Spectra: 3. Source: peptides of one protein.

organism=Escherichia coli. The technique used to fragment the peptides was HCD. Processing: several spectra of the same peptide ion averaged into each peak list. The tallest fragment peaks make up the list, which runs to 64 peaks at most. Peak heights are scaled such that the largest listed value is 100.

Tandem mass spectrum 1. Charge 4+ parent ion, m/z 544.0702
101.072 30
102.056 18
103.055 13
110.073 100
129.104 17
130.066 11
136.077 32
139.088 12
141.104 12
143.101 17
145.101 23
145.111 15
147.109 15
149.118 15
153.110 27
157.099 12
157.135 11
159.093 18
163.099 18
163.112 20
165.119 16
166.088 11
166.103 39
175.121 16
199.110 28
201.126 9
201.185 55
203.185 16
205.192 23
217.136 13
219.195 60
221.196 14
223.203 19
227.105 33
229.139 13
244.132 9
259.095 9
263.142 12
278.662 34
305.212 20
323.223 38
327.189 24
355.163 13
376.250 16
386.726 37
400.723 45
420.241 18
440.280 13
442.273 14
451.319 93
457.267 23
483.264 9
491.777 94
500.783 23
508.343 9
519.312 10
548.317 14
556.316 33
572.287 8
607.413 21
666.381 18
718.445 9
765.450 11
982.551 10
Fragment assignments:
y1 +K[iTRAQ8plex] 451.319
y3 +GV 607.413
b1 +[iTRAQ8plex]-H 442.273
b2 +N 556.316
b2(2+) 278.662
b3(2+) +P 327.189
b4(2+) +F 400.723
b5(2+) +L 457.267
b6(2+) +S 500.783
y4-NH3 718.445
b6-H2O 982.551
b6-H2O(2+) 491.777
b7-H2O(2+) 548.317
internal PEQ 355.163
Imm-Q 101.072
Imm-E 102.056
Imm-H 110.073
cleaved tag 305.212
Candidates, best first:
* [iTRAQ8plex]-HNPFLSLVPEQGVK[iTRAQ8plex] - 99%

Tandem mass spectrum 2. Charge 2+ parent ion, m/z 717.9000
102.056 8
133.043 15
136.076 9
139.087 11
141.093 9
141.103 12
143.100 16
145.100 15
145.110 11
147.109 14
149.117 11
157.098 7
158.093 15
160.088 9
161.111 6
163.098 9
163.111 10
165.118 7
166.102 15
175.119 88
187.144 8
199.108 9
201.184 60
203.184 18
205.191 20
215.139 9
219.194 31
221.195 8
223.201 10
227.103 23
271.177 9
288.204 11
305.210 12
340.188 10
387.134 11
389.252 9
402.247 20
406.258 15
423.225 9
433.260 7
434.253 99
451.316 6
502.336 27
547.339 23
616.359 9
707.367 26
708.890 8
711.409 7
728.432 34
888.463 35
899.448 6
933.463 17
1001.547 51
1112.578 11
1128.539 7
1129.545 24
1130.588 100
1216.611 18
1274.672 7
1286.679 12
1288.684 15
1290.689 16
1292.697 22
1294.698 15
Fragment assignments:
y1 +R 175.119
y2 +L 288.204
y3 +T 389.252
y4 +L 502.336
y6 +PE 728.432
y7 +C[Carbamidomethyl] 888.463
y8 +I 1001.547
b1 +[iTRAQ8plex]-E 434.253
b2 +I 547.339
b3 +C[Carbamidomethyl] 707.367
b5 +PE 933.463
y1-NH3 158.093
y2-NH3 271.177
y6-NH3 711.409
a1 406.258
prec-H2O(2+) 708.890
internal LT-CO 187.144
internal PE-CO 199.108
internal LT 215.139
internal PE 227.103
internal PEL 340.188
internal C[Carbamidomethyl]PE 387.134
Imm-E 102.056
Imm-C(cam) 133.043
cleaved tag 305.210
Candidates, best first:
* [iTRAQ8plex]-EIC[Carbamidomethyl]PELTLR - 99%

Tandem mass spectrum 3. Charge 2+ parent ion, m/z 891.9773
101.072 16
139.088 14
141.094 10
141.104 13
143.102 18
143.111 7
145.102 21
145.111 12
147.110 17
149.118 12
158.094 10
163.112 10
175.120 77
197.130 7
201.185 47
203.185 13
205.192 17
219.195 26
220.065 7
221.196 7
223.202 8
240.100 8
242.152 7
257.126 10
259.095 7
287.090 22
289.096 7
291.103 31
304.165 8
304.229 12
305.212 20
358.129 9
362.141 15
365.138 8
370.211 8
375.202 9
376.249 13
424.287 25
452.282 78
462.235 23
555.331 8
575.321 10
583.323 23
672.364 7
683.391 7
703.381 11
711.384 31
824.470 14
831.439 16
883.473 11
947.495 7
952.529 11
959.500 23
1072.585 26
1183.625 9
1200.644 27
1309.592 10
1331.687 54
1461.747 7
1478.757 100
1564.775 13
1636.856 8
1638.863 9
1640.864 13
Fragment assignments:
y1 +R 175.120
y2 +E 304.165
y3 +A 375.202
y4 +S 462.235
y5 +I 575.321
y6 +Q 703.381
y7 +Q 831.439
y8 +Q 959.500
y9 +L 1072.585
y10 +Q 1200.644
y11 +M 1331.687
b1 +[iTRAQ8plex]-F 452.282
b2 +M 583.323
b3 +Q 711.384
b4 +L 824.470
b5 +Q 952.529
y1-NH3 158.094
y10-NH3 1183.625
a1 424.287
a2 555.331
a3 683.391
prec-NH3(2+) 883.473
internal QL 242.152
internal QQ 257.126
internal QLQ 370.211
Imm-Q 101.072
cleaved tag 305.212
Candidates, best first:
* [iTRAQ8plex]-FMQLQQQISAER - 99%

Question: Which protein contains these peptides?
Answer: Ribosomal protein uS12 methylthiotransferase RimO (rimO, P0AEI4).

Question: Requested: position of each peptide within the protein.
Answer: HNPFLSLVPEQGVK (122-135), EICPELTLR (293-301), FMQLQQQISAER (363-374).

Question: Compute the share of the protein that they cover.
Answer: Of 441 residues, they cover 35 (8%).